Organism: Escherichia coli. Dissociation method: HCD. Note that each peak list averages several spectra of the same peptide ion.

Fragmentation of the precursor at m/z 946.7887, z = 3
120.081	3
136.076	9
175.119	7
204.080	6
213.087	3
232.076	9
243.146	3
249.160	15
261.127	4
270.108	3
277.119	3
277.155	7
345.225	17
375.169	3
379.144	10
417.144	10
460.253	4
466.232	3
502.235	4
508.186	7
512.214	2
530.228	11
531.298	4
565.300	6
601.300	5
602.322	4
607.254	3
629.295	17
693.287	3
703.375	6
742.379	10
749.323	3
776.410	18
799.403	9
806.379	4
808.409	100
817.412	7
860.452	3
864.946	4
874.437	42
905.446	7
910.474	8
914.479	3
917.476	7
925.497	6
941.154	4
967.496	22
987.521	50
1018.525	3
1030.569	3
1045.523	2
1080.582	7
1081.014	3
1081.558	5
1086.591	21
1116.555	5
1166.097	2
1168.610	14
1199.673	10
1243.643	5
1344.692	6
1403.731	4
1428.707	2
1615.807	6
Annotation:
  910.47 y9
  967.50 y10 +G
  1080.58 y11 +I
  1243.64 y12 +Y
  1344.69 y13 +T
  914.48 y18 2+
  1045.52 y20 2+ +FD
  1116.56 y22 2+ +AA
  1166.10 y23 2+ +V
  232.08 b2 +C(cam)A
  379.14 b3 +F
  508.19 b4 +E
  607.25 b5 +V
  749.32 b7 +AA
  204.08 a2
  120.08 F immonium
  136.08 Y immonium
Possible sequences: {"C(cam)AFEVAAFDQGAQVTYIGPSGSQIGHK": "fairly confident"}
Share of listed intensity explained: 19%